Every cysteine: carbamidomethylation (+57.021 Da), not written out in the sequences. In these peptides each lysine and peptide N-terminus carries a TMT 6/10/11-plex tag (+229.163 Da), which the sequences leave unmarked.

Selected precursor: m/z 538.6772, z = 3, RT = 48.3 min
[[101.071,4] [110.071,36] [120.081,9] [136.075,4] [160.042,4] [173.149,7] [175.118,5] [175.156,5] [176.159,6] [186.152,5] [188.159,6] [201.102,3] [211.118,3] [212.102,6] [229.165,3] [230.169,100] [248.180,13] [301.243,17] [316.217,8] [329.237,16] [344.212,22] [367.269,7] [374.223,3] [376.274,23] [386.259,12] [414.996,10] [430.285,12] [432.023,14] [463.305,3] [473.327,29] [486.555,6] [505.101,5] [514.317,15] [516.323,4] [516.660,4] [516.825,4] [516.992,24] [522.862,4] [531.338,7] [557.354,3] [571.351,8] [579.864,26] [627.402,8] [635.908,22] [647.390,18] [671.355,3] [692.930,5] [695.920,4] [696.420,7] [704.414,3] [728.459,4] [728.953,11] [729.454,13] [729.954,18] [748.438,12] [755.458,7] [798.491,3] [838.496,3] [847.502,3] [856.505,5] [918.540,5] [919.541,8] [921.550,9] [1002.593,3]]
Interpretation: NPETLKPK, 99%
Modifications: only the fixed ones
Chemical formula: C65[13C]12H131N14[15N]3O19
Calculated monoisotopic mass: 1613.0121 Da
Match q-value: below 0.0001
Order not fixed by the main ion series: P2-E3, L5-K6
Peaks accounted for: tag ion (230.169), a1 (316.217), b1 (344.212), y1 (376.274), y2 (473.327), y5²⁺ (522.862), b6²⁺ (571.351), y7²⁺ (635.908), b4 (671.355)

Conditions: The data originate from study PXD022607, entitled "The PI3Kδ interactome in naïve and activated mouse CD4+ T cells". The sample was sourced from Mus musculus. Recorded for this sample: material: CD4+ T cell blasts; extract: streptavidin affinity purification; mixed: p110δ-AviTag vs control pull-down, unstimulated vs TCR-stimulated. Proteolytic enzyme: trypsin. Data were collected with HCD fragmentation on Q Exactive Plus.